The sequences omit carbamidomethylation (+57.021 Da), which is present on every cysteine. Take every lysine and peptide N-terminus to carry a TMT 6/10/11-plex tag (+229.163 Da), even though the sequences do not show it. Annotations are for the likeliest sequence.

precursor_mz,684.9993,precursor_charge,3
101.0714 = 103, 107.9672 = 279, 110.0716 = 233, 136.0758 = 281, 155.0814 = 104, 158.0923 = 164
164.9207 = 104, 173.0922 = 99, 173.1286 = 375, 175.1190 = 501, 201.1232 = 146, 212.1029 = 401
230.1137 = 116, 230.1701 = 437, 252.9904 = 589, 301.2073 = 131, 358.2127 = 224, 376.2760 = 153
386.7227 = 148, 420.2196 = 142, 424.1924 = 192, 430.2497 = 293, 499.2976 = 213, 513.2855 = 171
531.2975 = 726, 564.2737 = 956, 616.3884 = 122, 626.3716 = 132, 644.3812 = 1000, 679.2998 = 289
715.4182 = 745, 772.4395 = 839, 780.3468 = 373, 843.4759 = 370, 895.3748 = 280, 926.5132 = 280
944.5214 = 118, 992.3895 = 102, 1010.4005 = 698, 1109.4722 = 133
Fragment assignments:
y1 +R	175.1190
y4 +SGT	420.2196
y6 +GS	564.2737
y7 +D	679.2998
y8 +T	780.3468
y9 +D	895.3748
y10 +D	1010.4005
y11 +V	1109.4722
b1 +A	301.2073
b2 +E	430.2497
b3 +T	531.2975
b4 +L	644.3812
b5 +A	715.4182
b6 +G	772.4395
b7 +A	843.4759
b8 +T	944.5214
y1-NH3	158.0923
y10-H2O	992.3895
b3-H2O	513.2855
b4-H2O	626.3716
b8-H2O	926.5132
a4	616.3884
int AT-H2O	155.0814
int AT	173.0922
int TV-CO	173.1286
int TV	201.1232
int GAT-H2O	212.1029
int GAT	230.1137
tag ion	230.1701
Potential peptides:
1. AETLAGATVDDTDGSSGTR (99%)
Modified residues: only the fixed ones
Formula: C79[13C]4H138N23[15N]O36
Monoisotopic mass: 2051.9810 Da
Backbone bonds with an ion: 15 of 18
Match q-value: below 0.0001
Protein match: FH1/FH2 domain-containing protein 1 (Fhod1, Q6P9Q4)
Taxon: Mus musculus
Neutral mass: 2051.976 Da
Order not shown by the fragments: G14-S15, S16-T18

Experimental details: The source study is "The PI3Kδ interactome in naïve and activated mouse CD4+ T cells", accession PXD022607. Origin (species): Mus musculus. Experimental condition: material: CD4+ T cell blasts; extract: streptavidin affinity purification; mixed: p110δ-AviTag vs control pull-down, unstimulated vs TCR-stimulated. The protease here was trypsin. Peptides were fragmented with HCD and the spectra were recorded on Q Exactive Plus.